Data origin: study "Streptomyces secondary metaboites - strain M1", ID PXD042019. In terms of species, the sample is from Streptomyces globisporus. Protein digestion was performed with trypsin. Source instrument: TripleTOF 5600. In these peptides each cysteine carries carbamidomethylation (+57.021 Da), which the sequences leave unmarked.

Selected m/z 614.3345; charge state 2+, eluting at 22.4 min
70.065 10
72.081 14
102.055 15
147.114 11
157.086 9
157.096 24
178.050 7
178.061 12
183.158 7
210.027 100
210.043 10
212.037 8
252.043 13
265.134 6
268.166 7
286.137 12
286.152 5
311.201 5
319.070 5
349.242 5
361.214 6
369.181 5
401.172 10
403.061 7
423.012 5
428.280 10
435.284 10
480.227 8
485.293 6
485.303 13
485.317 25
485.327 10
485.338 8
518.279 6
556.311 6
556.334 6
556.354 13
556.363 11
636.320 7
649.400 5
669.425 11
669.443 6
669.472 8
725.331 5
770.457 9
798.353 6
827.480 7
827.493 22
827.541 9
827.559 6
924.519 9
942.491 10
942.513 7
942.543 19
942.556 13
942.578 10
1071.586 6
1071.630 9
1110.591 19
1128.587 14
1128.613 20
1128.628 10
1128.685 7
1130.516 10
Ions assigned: 70.065 (immonium P), 72.081 (immonium V), 102.055 (immonium E), 147.114 (y1+), 157.096 (b2+), 268.166 (int(GPI)), 286.137 (b3+), 401.172 (b4+), 428.280 (y4+), 485.303 (y5+), 556.354 (y6+), 669.425 (y7+), 725.331 (b8-H2O+), 770.457 (y8+), 827.493 (y9+), 924.519 (y10-H2O+), 942.513 (y10+), 1071.586 (y11+), 1110.591 (y12-H2O+), 1128.587 (y12+)
Best match: VGEDGTLAGPIAK
Conf.: near certain
PTMs: none | Calculated monoisotopic mass: 1226.6507 Da | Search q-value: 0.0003 | Protein's organism: Streptomyces globisporus | Measured neutral mass: 1226.654 Da | Residues whose order the peaks leave open: P10-A12